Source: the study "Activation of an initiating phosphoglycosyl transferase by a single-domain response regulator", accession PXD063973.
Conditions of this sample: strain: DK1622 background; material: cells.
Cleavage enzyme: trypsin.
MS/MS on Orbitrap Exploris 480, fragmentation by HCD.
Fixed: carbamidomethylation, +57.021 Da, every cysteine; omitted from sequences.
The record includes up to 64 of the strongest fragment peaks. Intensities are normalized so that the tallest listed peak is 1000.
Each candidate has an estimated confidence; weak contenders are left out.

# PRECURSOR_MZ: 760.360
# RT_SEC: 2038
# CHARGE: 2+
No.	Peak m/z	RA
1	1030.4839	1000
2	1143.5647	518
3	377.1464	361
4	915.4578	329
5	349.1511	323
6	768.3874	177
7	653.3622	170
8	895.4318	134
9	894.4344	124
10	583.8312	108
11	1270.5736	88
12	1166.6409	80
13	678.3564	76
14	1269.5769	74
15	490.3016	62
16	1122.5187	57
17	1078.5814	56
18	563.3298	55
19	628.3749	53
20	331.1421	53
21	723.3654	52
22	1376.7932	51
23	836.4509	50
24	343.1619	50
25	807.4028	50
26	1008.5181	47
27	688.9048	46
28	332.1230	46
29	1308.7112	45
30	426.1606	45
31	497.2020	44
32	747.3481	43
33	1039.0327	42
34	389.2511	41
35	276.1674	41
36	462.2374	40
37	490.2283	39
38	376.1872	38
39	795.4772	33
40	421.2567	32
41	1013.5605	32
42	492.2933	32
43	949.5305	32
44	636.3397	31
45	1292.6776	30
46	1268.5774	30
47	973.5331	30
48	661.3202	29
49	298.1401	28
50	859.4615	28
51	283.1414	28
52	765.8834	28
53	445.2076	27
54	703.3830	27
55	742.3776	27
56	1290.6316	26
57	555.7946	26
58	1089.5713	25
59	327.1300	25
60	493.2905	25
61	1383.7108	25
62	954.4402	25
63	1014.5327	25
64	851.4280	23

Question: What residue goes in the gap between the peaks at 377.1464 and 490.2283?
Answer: The distance between the peaks is 113.0819, which fits the residue mass of leucine or isoleucine (L/I), 113.0841.

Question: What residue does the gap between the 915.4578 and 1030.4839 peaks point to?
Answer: The difference is 115.0261, which corresponds to aspartate (D), residue mass 115.0269.

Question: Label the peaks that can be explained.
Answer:
276.1674 y2
389.2511 y3
490.3016 y4
653.3622 y5
768.3874 y6
915.4578 y7
1030.4839 y8
1143.5647 y9
1290.6316 y10
377.1464 b4
490.2283 b5
636.3397 y5-NH3
376.1872 y6-NH3++
349.1511 a4
462.2374 a5

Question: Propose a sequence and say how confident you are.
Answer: DGGFIDFDYTLTR (almost certain)

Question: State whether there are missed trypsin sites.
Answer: No missed sites.